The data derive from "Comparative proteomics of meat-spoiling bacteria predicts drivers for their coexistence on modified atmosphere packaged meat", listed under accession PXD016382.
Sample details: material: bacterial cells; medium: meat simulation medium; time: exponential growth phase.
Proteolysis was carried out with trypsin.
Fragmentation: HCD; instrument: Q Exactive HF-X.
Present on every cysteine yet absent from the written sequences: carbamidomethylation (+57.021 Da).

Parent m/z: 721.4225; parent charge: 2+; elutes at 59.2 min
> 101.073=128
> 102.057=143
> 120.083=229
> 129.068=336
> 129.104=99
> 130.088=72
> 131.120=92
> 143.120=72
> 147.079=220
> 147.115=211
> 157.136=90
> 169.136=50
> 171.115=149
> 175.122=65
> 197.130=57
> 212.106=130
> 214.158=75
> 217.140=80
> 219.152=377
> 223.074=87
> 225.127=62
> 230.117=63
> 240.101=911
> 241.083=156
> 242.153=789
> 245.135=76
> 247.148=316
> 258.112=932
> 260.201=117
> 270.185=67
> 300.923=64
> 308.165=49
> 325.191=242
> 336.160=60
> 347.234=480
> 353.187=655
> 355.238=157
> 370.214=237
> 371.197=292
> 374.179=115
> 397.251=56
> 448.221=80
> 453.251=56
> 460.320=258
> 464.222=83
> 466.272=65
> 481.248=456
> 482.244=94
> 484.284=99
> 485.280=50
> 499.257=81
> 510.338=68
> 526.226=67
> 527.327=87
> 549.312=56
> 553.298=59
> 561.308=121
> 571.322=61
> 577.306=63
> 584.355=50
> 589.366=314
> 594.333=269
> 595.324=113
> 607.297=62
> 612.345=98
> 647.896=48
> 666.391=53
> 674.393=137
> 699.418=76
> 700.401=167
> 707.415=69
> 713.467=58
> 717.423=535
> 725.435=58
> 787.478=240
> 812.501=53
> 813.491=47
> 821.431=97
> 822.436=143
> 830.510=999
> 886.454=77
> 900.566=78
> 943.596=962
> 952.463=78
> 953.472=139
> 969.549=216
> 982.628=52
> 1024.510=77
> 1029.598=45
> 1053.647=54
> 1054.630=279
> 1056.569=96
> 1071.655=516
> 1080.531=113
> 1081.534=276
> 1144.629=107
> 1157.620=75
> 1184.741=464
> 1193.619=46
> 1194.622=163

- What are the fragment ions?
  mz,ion
830.510,y7
943.596,y8
258.112,b2
240.101,b2-H2O
242.153,internal QL
353.187,b3-H2O
717.423,y6
1071.655,y9
347.234,y3
1184.741,y10
481.248,b4-H2O
589.366,y5
371.197,b3
1054.630,y9-NH3
594.333,b5-H2O
460.320,y4
370.214,internal QLQ
147.115,y1
700.401,y6-NH3
355.238,internal LQL
241.083,b2-NH3
102.057,a1
101.073,imm Q
260.201,y2
129.104,y1-H2O
484.284,internal LLQE
612.345,b5
527.327,y9-H2O^2
499.257,b4
699.418,y6-H2O
214.158,internal QL-CO
130.088,y1-NH3
707.415,b6-H2O
230.117,a2
725.435,b6
1053.647,y9-H2O
812.501,y7-H2O
647.896,y11-H2O^2
813.491,y7-NH3

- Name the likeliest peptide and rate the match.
  EQLQLLQELSLK
Estimated confidence: 90%
Probably mixed in: EGIDEILIITGDR, charge 2, m/z 722.40; its peaks: y1 175.122, y4 448.221, y5 561.308, y6 674.393, y7 787.478, y8 900.566, y10 1144.629